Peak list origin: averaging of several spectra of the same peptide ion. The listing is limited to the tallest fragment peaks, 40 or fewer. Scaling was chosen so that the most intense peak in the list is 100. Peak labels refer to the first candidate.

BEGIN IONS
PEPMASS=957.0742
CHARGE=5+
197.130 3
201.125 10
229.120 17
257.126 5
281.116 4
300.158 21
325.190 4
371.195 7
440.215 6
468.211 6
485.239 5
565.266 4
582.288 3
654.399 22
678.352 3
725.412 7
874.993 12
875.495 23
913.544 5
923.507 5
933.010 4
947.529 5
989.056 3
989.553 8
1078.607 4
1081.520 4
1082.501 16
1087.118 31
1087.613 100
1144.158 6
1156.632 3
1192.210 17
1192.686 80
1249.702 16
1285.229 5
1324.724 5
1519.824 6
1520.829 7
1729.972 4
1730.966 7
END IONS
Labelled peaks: y10 1156.632, y12 +PA 1324.724, y6-H2O 678.352
Ranking:
1) MSMLFQSGALFTDMNVFDNVAYPLREHTQLPAPLLHSTVMMK (low)

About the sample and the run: The specimen is from Escherichia coli. How were the ions fragmented? By HCD.